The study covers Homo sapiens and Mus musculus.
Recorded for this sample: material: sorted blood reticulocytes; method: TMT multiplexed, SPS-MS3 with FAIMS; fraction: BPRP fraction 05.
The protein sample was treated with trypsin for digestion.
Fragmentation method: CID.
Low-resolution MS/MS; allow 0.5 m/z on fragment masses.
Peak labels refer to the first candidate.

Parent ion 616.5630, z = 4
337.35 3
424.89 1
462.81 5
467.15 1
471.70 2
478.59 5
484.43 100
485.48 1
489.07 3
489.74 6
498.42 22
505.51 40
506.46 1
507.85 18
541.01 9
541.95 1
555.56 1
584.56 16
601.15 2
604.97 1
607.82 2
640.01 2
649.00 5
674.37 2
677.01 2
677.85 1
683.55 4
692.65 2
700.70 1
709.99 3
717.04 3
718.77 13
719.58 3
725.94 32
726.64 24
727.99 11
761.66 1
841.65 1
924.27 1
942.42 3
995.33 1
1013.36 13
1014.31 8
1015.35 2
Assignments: 505.51: y7++, 541.01: y8++, 584.56: y9++, 725.94: y12++, 484.43: y12+++, 942.42: b8, 471.70: b8++, 1013.36: b9, 649.00: b12++, 727.99: b14++, 717.04: y12-H2O++, 498.42: b9-H2O++, 718.77: b14-H2O++, 1014.31: b9 iso1
Candidates, best first: {"DHTEQTETAPDASAPPSVRPK[TMT6plex]": "fairly confident, 90%"}
Chemical formula: C101[13C]4H168N29[15N]O38; Calculated monoisotopic mass: 2462.2240 Da; Explained intensity: 72%; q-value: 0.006; Protein's organism: Mus musculus; Observed mass: 2462.223 Da; Order taken from the database: D1-T8, P10-A12, P15-K21